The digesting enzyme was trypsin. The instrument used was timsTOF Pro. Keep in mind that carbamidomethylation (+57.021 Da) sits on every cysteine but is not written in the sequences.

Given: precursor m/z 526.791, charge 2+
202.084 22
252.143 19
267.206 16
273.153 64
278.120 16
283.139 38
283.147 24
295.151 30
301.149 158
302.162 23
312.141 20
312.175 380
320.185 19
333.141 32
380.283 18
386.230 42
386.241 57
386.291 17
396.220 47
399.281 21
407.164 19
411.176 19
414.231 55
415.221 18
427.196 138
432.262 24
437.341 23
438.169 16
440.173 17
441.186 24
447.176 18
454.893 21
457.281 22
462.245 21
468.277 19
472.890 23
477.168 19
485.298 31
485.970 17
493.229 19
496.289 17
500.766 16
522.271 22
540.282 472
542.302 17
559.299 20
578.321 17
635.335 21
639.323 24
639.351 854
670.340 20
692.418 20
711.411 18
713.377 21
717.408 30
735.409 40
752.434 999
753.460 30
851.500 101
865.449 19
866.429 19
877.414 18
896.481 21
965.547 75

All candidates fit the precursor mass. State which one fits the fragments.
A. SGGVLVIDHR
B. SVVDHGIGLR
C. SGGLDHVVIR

(A)
How many b and y ions does each candidate match? 10 for A, 1 for B and 3 for C.

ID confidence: confident, 99%
Identified fragments:
b3: 202.084
a4: 273.153
b4-H2O: 283.139
y2-NH3: 295.151
b4: 301.149
y2: 312.175
y5++: 320.185
b5-H2O: 396.220
b5: 414.231
y3: 427.196
y4-H2O: 522.271
y4: 540.282
y5: 639.351
y6-NH3: 735.409
y6: 752.434
y7: 851.500
y9: 965.547